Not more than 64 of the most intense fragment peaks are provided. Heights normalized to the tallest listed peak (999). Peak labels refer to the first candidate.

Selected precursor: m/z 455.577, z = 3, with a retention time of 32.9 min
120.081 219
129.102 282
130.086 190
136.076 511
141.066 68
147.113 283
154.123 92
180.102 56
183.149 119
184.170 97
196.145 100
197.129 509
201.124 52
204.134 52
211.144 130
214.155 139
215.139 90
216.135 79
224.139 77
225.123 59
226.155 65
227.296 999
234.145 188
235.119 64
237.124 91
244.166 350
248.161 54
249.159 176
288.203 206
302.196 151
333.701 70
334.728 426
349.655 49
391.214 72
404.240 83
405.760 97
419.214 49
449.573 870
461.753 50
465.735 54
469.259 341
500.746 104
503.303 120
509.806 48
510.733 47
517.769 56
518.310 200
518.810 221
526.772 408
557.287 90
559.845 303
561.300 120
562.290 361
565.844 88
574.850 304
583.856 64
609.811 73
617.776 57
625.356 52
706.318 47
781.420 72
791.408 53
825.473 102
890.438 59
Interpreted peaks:
129.102,y1-H2O
130.086,y1-NH3
136.076,imm(Y)
147.113,y1
214.155,a2
216.135,y2-H2O
224.139,b2-H2O
225.123,b2-NH3
234.145,y2
333.701,y5++
391.214,y6++
419.214,b8-H2O++
449.573,prec-H2O+++
469.259,y8++
500.746,b9-H2O++
517.769,y9-H2O++
526.772,y9++
557.287,b10-H2O++
562.290,y10++
609.811,b11++
781.420,y6
Call: QLAN[+0.9840]GVDRYISK, 99%
Theoretical neutral mass: 1363.7096 Da
Share of listed intensity explained: 41%
Backbone bonds with an ion: 7 of 11
From protein: Complement C3 (C3, P01024)
Protein positions: 1420-1431
Taxon: Homo sapiens
Residues the ladder does not order: Q1-L2, G5-V6, R8-I10

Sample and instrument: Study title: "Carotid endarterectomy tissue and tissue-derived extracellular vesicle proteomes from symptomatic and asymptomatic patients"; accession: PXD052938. Species of origin: Homo sapiens. Enzymatic digestion was performed using trypsin. MS instrument: Orbitrap Exploris 480 | fragmentation: HCD.